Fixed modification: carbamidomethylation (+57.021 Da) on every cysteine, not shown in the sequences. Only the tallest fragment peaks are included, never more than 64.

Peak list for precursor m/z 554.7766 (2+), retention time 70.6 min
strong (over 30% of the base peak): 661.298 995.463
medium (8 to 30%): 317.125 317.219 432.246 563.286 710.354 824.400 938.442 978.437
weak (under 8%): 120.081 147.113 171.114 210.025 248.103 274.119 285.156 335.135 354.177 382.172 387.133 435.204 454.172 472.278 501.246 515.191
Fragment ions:
y1 +K	147.113
y3 +GL	317.219
y4 +D	432.246
y5 +M	563.286
y6 +F	710.354
y7 +N	824.400
y8 +N	938.442
y9 +G	995.463
b2 +IG	171.114
b3 +N	285.156
y9-NH3	978.437
b4-NH3	382.172
F immonium	120.081
Best candidate: IGNNFMDGLK
ID confidence: 0.99
Chemical formula: C48H77N13O15S
Calculated monoisotopic mass: 1107.5383 Da
Precursor mass error: +0.3 ppm
Share of listed intensity explained: 73%
Species: Homo sapiens
Measured neutral mass: 1107.539 Da
Order not fixed by the main ion series: G8-L9

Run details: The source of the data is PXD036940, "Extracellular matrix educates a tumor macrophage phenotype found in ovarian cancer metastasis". Taxonomy: Homo sapiens. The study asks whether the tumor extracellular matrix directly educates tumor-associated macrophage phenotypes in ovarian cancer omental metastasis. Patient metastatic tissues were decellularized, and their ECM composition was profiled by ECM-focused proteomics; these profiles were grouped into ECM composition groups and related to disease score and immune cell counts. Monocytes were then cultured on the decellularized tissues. Conditions of this sample: clinical group: ovarian cancer metastasis; extract: ECM enrichment, urea solubilization, trypsin digest. Proteins were subjected to digestion with trypsin. Spectrometer: Q Exactive.